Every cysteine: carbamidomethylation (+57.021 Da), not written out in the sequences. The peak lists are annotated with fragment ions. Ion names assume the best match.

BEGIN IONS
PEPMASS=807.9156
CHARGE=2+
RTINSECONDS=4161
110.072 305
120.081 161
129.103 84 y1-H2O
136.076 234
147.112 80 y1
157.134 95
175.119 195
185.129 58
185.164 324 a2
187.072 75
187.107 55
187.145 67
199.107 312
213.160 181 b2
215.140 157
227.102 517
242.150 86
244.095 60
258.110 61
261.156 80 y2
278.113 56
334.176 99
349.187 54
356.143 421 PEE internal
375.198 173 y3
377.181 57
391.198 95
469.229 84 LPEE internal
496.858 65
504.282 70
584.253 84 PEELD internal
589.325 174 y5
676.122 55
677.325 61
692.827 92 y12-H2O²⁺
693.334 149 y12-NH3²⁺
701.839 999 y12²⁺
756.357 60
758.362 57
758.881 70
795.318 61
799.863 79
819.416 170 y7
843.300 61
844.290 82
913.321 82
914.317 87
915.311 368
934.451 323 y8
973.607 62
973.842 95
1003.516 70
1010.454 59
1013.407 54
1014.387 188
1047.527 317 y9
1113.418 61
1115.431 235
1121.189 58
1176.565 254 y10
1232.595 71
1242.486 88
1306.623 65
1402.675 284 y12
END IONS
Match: VLPEELDTETINNK
Assignment confidence: confident
Other contenders: none found
Modified residues: none; Elemental formula: C69H115N17O27; Mass error: +1.1 ppm; Cleavages seen: 9 of 13; Precursor neutral mass: 1613.817 Da

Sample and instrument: Material from Homo sapiens was analysed. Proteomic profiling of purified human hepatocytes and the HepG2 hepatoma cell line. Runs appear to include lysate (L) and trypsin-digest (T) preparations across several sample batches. Recorded for this sample: method: Q Exactive, LC-MS/MS. The spectra were recorded with HCD fragmentation.